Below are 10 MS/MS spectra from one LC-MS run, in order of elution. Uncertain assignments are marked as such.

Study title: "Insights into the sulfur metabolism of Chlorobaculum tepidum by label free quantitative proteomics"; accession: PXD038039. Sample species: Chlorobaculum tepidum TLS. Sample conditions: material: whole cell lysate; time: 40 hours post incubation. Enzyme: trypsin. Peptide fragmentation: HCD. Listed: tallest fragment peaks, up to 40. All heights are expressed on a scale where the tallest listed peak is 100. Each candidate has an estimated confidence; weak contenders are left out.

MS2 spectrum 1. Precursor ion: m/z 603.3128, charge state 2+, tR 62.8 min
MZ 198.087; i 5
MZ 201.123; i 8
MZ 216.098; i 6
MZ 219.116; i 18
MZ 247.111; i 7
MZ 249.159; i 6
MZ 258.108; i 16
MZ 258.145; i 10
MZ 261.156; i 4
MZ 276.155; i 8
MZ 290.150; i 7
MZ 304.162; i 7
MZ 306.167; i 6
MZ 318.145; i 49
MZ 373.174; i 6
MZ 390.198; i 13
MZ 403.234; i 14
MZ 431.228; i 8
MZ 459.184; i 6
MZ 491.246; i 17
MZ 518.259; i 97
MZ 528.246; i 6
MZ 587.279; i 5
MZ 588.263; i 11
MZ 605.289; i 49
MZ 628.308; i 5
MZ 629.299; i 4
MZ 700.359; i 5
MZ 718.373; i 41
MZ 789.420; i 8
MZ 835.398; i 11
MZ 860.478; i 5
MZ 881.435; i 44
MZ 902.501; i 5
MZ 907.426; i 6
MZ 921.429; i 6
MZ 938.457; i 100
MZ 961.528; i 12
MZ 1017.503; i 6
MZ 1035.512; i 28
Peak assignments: 276.155: y2 +EK; 390.198: y3 +N; 491.246: y4 +T; 605.289: y5 +N; 718.373: y6 +I; 881.435: y7 +Y; 938.457: y8 +G; 1035.512: y9 +P; 518.259: y9++; 258.145: y2-H2O; 373.174: y3-NH3; 587.279: y5-H2O; 588.263: y5-NH3; 700.359: y6-H2O; 921.429: y8-NH3; 1017.503: y9-H2O; 198.087: NT-H2O internal; 216.098: NT internal; 318.145: PGY internal; 431.228: PGYI internal; 459.184: NTNE internal
Top candidate: AVPGYINTNEK [confident]
Calculated monoisotopic mass: 1204.6088 Da | Mass error: +1.9 ppm | Bonds covered: 8 of 10 | Neutral mass: 1204.611 Da

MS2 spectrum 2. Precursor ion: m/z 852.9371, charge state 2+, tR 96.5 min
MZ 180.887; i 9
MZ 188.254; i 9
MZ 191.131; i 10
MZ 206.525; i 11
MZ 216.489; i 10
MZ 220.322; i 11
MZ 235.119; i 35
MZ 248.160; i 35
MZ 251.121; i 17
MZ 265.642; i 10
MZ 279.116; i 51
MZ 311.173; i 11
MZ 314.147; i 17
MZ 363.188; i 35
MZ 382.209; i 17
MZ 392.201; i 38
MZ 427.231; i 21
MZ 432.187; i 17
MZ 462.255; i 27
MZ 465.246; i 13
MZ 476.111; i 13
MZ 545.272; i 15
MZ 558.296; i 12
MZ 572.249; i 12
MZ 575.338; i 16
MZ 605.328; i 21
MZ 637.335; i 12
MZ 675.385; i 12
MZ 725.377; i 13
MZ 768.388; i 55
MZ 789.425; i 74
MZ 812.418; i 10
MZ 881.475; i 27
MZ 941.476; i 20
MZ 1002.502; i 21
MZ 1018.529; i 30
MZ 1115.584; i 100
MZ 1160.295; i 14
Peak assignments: 605.328: y7; 768.388: y8 +Y; 881.475: y9 +L; 1018.529: y10 +H; 1115.584: y11 +P; 558.296: y11++; 427.231: b5; 314.147: GANA internal
Top candidate: LGANAYPHLYGGSSGLK [fairly confident]
Calculated monoisotopic mass: 1703.8631 Da | Mass error: -2.0 ppm | Bonds covered: 6 of 16 | Neutral mass: 1703.860 Da

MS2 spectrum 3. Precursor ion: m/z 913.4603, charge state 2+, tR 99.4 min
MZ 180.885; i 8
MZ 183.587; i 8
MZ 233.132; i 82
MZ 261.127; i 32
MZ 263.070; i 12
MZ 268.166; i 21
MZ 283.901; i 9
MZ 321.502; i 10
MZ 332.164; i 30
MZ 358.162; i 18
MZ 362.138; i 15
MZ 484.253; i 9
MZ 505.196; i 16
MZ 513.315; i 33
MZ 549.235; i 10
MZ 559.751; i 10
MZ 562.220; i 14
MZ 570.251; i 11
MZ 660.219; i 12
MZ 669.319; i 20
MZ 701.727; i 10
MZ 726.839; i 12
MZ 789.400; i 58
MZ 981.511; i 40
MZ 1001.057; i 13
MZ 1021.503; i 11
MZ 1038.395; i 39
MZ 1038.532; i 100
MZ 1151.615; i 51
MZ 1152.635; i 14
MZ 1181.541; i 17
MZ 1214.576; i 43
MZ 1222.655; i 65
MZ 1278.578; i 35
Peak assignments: 513.315: y4; 981.511: y9; 1038.532: y10 +G; 1151.615: y11 +L; 1222.655: y12 +A; 358.162: b3 +IED; 505.196: b4 +M(ox); 1021.503: y10-NH3; 268.166: LGP internal; 362.138: DM(ox)V internal
Top candidate: IEDM(ox)VALGPNGAEPLQR [fairly confident]
Calculated monoisotopic mass: 1824.9040 Da | Mass error: +1.1 ppm | Bonds covered: 7 of 16 | Neutral mass: 1824.906 Da

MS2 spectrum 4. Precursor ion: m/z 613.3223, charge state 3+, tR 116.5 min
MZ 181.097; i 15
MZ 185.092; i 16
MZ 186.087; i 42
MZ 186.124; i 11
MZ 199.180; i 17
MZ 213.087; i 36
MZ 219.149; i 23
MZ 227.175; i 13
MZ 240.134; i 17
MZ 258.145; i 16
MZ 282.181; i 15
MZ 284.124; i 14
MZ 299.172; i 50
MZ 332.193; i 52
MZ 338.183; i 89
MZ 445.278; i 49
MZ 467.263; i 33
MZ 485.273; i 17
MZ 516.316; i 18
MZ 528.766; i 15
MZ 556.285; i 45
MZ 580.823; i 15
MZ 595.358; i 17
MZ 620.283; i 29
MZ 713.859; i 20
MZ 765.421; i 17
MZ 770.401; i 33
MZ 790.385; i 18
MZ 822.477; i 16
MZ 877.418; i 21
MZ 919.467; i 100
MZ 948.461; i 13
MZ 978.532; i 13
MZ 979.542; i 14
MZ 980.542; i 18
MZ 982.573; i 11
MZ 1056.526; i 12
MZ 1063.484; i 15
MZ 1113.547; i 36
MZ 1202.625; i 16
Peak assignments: 338.183: y2 +YR; 919.467: y7; 1056.526: y8 +H; 528.766: y8++; 1113.547: y9 +G; 713.859: y12++ +EAI; 770.401: y13++ +I; 186.087: b2 +NA; 299.172: b3 +I; 765.421: b8-NH3; 467.263: PQQI internal
Top candidate: NAIIEAIGHPQQIDYR [fairly confident]
Calculated monoisotopic mass: 1836.9482 Da | Mass error: -1.7 ppm | Bonds covered: 7 of 15 | Neutral mass: 1836.945 Da

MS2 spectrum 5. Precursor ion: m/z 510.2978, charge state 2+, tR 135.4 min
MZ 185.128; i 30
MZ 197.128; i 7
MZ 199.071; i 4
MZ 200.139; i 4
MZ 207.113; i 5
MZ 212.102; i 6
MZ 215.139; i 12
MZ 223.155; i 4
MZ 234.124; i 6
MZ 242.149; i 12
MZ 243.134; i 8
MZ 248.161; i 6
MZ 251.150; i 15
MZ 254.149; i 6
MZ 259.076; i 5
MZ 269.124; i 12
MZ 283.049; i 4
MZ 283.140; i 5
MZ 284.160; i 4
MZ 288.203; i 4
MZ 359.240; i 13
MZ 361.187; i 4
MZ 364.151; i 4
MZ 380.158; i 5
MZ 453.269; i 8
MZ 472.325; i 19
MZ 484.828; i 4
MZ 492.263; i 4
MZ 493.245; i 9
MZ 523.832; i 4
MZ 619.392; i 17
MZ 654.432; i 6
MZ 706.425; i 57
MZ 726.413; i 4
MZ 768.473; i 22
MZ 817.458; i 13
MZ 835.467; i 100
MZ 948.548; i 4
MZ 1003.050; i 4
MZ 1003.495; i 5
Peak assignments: 288.203: y2 +LR; 359.240: y3 +A; 472.325: y4 +L; 619.392: y5 +F; 706.425: y6 +S; 835.467: y7 +E; 948.548: y8 +L; 185.128: b2 +AL; 817.458: y7-H2O; 215.139: LE-CO internal; 243.134: LE internal; 364.151: ESF internal
Top candidate: ALESFLALR [confident]
Calculated monoisotopic mass: 1018.5811 Da | Mass error: -0.1 ppm | Bonds covered: 7 of 8 | Neutral mass: 1018.581 Da

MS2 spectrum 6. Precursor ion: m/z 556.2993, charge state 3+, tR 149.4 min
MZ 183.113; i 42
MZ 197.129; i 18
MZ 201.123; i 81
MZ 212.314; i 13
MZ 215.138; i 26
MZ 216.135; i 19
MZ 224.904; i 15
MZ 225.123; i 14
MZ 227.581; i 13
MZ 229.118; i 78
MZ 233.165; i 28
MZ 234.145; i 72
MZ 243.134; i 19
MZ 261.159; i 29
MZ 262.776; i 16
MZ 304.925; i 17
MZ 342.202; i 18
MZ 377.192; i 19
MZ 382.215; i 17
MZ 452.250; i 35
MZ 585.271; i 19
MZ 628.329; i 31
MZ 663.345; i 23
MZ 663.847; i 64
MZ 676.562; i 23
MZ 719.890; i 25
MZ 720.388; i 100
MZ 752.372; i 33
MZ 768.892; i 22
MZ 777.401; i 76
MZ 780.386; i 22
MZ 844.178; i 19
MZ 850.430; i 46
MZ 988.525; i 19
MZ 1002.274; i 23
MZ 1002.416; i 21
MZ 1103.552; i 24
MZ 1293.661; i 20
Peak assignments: 234.145: y2 +SK; 452.250: y4 +AF; 663.345: y11++; 719.890: y12++ +L; 777.401: y13++ +D; 229.118: b2 +LD; 342.202: b3 +L; 216.135: y2-H2O; 768.892: y13-NH3++; 752.372: b13-NH3++; 201.123: a2; 215.138: EL-CO internal; 225.123: EL-H2O internal; 243.134: EL internal
Top candidate: LDLAQFRELEAFSK [fairly confident]
Calculated monoisotopic mass: 1665.8726 Da | Mass error: +2.1 ppm | Bonds covered: 5 of 13 | Neutral mass: 1665.876 Da

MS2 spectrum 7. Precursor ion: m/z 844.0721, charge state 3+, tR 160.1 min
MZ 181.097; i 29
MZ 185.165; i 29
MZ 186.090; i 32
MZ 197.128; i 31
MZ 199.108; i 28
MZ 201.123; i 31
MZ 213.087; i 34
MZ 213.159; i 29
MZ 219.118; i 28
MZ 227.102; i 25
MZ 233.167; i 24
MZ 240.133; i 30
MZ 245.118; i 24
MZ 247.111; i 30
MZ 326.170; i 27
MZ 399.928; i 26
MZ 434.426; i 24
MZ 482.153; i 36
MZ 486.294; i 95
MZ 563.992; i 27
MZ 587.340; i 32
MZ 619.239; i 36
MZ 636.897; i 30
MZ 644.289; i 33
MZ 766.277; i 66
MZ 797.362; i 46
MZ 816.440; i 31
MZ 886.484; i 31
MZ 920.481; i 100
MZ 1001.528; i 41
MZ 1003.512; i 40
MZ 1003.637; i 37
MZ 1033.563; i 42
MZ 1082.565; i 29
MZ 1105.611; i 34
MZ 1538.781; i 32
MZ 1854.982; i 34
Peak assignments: 486.294: y4; 587.340: y5 +T; 886.484: y8 +ADI; 1033.563: y9 +F; 1538.781: y14; 247.111: b2 +M(ox)V; 619.239: b6; 766.277: b7 +M(ox); 219.118: a2
Top candidate: M(ox)VEADGM(ox)ILGSPTYFADITPELK [fairly confident]
Calculated monoisotopic mass: 2529.2019 Da | Mass error: -2.9 ppm | Bonds covered: 8 of 22 | Neutral mass: 2529.194 Da

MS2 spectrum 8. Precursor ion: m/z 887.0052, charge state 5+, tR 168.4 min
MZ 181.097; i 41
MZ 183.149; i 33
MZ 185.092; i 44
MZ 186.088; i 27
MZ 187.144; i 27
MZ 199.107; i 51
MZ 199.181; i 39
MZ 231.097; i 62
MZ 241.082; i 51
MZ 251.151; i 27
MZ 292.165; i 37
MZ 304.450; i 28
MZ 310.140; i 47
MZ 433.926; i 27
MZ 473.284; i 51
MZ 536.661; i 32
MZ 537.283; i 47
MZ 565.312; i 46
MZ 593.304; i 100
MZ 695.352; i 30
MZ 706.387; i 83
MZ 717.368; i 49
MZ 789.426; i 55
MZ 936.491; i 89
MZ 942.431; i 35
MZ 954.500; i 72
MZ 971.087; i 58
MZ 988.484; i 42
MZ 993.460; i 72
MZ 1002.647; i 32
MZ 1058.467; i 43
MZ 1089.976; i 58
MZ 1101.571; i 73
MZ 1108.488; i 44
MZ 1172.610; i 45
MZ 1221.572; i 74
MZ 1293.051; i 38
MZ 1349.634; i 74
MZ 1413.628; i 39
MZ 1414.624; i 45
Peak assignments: 537.283: y4; 942.431: y7 +EFE; 1413.628: y11; 1089.976: y17++; 971.087: y23+++; 593.304: b5; 706.387: b6 +I; 954.500: b8 +TF; 1101.571: b9 +F; 1172.610: b10 +A; 717.368: b12++ +NF; 473.284: y4-CH4SO; 993.460: y8-CH4SO; 1108.488: y9-CH4SO; 1221.572: y10-CH4SO; 1349.634: y11-CH4SO; 789.426: b7-H2O; 936.491: b8-H2O; 199.181: a2; 565.312: a5; 181.097: PT-H2O internal; 185.092: SP internal; 186.088: AN internal; 199.107: PT internal; 231.097: TE internal; 251.151: HI internal; 292.165: YK internal; 1414.624: y11 isotope
Top candidate: IINDHITFFANFSPTEEEFSEEEYKQLDDEFESM(ox)RK [fairly confident]
Calculated monoisotopic mass: 4429.9849 Da | Mass error: +1.1 ppm | Bonds covered: 11 of 35 | Neutral mass: 4429.990 Da

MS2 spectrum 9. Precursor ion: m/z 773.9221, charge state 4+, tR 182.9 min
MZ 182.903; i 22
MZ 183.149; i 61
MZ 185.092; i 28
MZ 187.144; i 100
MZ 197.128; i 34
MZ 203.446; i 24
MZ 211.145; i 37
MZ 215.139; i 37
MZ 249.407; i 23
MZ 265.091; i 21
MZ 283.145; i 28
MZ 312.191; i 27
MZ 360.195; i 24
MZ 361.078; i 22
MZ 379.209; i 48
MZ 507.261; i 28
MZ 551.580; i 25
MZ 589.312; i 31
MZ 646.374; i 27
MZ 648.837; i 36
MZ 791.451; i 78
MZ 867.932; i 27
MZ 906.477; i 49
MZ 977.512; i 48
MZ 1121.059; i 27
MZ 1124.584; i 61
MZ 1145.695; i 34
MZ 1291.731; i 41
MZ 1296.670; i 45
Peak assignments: 379.209: y3 +GFR; 791.451: y7; 906.477: y8 +D; 977.512: y9 +A; 1124.584: y10 +F; 1296.670: y12 +TA; 648.837: y12++; 867.932: y15++ +FYQ; 1121.059: y19++; 215.139: b2 +TI; 312.191: b3 +P; 589.312: y11-H2O++; 197.128: b2-H2O; 187.144: a2; 183.149: IP-CO internal; 211.145: IP internal; 507.261: PVYF internal
Top candidate: TIPLTVKVPVYFFYQTAFADGNKIGFR [fairly confident]
Calculated monoisotopic mass: 3091.6535 Da | Mass error: +1.9 ppm | Bonds covered: 10 of 26 | Neutral mass: 3091.659 Da

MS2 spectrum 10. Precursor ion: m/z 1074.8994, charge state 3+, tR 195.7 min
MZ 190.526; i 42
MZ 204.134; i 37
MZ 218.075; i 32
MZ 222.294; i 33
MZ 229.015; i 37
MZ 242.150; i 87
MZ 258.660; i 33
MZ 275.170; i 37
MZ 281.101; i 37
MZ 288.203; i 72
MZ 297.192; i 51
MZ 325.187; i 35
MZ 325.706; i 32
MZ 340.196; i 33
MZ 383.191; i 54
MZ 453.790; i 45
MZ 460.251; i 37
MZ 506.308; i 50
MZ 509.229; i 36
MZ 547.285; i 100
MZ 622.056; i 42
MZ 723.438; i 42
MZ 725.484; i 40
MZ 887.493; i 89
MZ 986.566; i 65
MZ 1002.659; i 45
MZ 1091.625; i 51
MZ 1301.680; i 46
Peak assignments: 204.134: y2 +GK; 275.170: y3 +A; 460.251: y5 +AN; 547.285: y6 +S; 887.493: y9 +NII; 986.566: y10 +V; 242.150: b3 +AGI; 325.187: PGGL internal; 383.191: PVAD internal
Top candidate: AGIMPGGLITAINGSPVADWSEVVNIISANAGK [tentative]
Neutral mass: 3221.676 Da